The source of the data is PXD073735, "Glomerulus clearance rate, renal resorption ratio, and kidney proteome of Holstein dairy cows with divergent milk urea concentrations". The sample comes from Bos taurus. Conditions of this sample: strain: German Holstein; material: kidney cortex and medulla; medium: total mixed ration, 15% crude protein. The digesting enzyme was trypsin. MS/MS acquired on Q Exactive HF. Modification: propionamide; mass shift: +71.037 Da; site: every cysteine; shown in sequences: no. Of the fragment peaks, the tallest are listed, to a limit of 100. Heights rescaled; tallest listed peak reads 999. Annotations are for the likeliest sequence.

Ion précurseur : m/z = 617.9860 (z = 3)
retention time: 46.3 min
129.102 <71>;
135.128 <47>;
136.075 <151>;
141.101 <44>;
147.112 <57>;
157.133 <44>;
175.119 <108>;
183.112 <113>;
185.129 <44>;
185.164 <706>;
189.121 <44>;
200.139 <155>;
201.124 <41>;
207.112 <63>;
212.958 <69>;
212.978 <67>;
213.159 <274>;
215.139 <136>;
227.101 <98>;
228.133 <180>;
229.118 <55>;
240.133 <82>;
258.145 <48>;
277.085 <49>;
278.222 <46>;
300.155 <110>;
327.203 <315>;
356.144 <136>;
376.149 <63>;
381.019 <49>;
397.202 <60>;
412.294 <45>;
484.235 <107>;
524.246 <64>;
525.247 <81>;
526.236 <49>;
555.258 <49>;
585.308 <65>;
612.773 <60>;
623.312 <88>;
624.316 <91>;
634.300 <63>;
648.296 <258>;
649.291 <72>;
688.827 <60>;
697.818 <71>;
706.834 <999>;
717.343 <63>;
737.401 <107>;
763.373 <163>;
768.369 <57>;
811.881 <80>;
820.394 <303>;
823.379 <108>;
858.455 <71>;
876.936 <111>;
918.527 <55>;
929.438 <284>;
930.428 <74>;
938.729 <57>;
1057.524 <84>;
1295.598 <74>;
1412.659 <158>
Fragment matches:
- 189.121: y(2)
- 717.343: y(7)
- 929.438: y(9)
- 1057.524: y(10)
- 1412.659: y(13)
- 706.834: y(13)(2+)
- 763.373: y(14)(2+)
- 820.394: y(15)(2+)
- 876.936: y(16)(2+)
- 213.159: b(2)
- 327.203: b(3)
- 228.133: y(3)-H2O
- 697.818: y(13)-H2O(2+)
- 811.881: y(15)-NH3(2+)
- 185.164: a(2)
- 227.101: internal PE
- 240.133: internal EK-H2O
- 258.145: internal EK
- 356.144: internal PEE
- 484.235: internal PEEK
Assignment: VLNLPEEKPDRGEEGAV
Conf.: 99%
Other possibilities: none
Modifications: none
Molecular formula: C79H130N22O29
Calculated mass: 1850.9374 Da
Precursor mass error: -0.7 ppm
Bonds covered: 8 of 16
Taxon: Bos taurus
Precursor neutral mass: 1850.936 Da
Peptide ends: one end was not made by the enzyme
Residues whose order the peaks leave open: P5-E7, P9-D10, R11-G15, A16-V17